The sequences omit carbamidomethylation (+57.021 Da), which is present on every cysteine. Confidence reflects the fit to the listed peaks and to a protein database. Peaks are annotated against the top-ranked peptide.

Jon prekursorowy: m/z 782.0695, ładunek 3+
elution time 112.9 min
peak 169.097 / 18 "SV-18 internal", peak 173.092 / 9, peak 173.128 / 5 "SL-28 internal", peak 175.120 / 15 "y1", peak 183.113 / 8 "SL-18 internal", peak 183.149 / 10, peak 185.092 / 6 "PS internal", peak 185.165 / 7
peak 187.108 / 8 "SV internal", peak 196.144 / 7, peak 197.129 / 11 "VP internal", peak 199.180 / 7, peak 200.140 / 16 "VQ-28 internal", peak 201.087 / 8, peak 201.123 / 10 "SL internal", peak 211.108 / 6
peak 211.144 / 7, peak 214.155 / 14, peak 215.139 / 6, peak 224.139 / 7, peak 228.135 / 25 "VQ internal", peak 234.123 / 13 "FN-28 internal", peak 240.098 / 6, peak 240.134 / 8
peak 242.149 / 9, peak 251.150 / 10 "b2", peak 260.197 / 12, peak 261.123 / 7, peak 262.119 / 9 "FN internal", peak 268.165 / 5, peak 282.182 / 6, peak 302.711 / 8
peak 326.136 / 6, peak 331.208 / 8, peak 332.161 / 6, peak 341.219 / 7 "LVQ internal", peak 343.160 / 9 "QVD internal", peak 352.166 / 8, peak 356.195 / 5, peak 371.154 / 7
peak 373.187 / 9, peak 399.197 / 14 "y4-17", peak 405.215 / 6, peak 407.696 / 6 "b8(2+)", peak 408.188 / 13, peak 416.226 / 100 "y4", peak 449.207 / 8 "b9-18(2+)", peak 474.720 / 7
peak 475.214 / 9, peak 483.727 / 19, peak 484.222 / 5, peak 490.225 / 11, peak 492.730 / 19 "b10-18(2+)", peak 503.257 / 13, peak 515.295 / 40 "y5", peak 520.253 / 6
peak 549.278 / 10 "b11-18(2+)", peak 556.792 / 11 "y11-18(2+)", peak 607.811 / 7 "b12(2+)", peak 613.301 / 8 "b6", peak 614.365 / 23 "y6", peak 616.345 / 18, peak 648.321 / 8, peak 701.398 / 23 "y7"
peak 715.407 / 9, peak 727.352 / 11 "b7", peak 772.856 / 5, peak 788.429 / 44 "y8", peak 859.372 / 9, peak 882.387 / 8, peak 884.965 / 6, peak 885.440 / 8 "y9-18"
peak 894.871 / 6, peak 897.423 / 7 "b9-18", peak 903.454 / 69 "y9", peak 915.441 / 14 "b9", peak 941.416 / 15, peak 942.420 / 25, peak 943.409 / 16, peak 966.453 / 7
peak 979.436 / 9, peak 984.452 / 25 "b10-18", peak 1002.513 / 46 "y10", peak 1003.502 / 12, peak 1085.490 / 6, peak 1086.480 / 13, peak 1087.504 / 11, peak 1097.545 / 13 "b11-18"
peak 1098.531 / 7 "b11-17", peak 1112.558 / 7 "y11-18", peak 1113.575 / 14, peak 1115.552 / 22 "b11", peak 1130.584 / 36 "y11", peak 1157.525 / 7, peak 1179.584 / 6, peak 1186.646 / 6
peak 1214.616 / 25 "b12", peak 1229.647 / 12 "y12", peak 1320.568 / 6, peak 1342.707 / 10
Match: LHSGAFNSTSLVQVDSSVVPSGR [high, 99%]
Chemical formula: C100H162N30O35
Monoisotopic mass: 2343.1819 Da
Explained intensity: 60%
Backbone bonds with an ion: 15 of 22
Protein match: Putative aminopeptidase W07G4.4 (lap-2, Q27245)
Protein's organism: Caenorhabditis elegans
Neutral mass: 2343.187 Da
Order not shown by the fragments: L1-H2, S3-F6, S10-L11, P20-G22

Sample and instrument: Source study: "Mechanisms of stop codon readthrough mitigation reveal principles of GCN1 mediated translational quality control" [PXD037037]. The study covers Caenorhabditis elegans and Homo sapiens. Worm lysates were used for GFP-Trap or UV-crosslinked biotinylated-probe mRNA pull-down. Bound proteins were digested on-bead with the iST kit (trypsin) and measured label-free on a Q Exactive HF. The protein sample was treated with trypsin for digestion. Measured on Q Exactive HF (HCD).